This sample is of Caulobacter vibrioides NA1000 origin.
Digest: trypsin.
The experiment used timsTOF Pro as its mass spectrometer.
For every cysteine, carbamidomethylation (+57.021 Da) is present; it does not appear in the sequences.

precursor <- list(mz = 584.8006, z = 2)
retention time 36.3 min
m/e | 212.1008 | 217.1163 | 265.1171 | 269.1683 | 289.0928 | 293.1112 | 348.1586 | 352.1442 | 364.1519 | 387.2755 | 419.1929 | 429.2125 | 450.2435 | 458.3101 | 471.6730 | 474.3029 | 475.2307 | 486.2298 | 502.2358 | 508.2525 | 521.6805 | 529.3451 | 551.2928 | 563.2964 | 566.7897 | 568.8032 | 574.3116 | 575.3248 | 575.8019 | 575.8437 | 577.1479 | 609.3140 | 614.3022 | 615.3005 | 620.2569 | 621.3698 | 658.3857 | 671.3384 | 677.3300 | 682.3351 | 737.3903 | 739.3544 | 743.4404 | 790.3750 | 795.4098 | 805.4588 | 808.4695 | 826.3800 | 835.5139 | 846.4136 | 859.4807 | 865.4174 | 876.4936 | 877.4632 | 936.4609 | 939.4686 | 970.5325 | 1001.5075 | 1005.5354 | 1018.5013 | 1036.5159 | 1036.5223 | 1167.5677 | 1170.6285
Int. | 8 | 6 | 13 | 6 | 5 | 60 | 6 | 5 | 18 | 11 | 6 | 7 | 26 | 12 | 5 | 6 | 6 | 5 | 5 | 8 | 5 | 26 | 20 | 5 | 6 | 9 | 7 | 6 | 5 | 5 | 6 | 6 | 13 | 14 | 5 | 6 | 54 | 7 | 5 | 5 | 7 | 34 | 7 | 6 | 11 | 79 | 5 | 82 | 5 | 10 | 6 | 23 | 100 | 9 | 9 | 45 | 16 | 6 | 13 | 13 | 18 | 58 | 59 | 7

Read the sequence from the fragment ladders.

The precursor at m/z 584.8006 with charge 2+ has a neutral mass of 1167.587 Da.

Here is the y series, read from the C-terminus and starting from water plus a proton (19.018):
y? 387.2755: +368.2577 = a gap, not read here
y? 458.3101: +71.0346 = A
y? 529.3451: +71.0350 = A
y? 658.3857: +129.0406 = E
y? 805.4588: +147.0731 = F
y? 876.4936: +71.0348 = A
y? 1005.5354: +129.0418 = E
Last y -> MH+ (whole peptide): 163.06 = Y

In the b series, reading runs from the N-terminus and begins at a proton (1.007):
b2 293.1112: +292.1039 = a gap that fits E + Y (order open)
b3 364.1519: +71.0407 = A

Together the steps give YEAFEAA<368.2577>, with each open stretch written as its mass.

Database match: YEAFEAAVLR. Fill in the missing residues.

VLR weighs 368.254, for the gap of 368.2577.
Peptide mass: 1167.592 Da (calculated).

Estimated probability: 99%
Fragment assignments:
| m/z | ion |
|---|---|
| 265.1171 | a2 |
| 293.1112 | b2 |
| 364.1519 | b3 |
| 387.2755 | y3 |
| 419.1929 | int(AFEA) |
| 458.3101 | y4 |
| 529.3451 | y5 |
| 575.8019 | precursor-H2O 2+ |
| 658.3857 | y6 |
| 805.4588 | y7 |
| 859.4807 | y8-NH3 |
| 876.4936 | y8 |
| 1005.5354 | y9 |
Probably mixed in: MPLSGMTGFAR (2+, m/z 584.29): y4 450.2435, y5 551.2928, y6 682.3351, y7 739.3544, y9 939.4686, y10 1036.5223